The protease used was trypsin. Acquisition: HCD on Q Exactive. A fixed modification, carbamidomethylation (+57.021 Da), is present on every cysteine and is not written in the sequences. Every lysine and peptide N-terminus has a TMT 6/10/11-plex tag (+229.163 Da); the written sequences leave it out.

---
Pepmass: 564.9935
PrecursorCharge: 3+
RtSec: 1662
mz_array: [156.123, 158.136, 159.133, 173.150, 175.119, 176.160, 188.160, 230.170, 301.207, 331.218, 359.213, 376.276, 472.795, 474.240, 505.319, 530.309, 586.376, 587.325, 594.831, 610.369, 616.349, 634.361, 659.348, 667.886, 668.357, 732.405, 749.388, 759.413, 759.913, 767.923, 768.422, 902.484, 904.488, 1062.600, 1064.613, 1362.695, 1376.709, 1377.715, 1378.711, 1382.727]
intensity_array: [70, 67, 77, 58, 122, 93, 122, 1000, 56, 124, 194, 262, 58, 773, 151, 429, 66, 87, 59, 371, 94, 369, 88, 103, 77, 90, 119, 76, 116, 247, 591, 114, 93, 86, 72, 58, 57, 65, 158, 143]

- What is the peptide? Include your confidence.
  EDIKDEEK
Certainty: 99%

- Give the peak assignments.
  376.28 y1 | 505.32 y2 | 634.36 y3 | 749.39 y4 | 610.37 y6^2 | 667.89 y7^2 | 359.21 b1 | 474.24 b2 | 587.33 b3 | 472.80 b4^2 | 530.31 b5^2 | 594.83 b6^2 | 659.35 b7^2 | 616.35 y3-H2O | 331.22 a1 | 586.38 DIK internal | 230.17 tag ion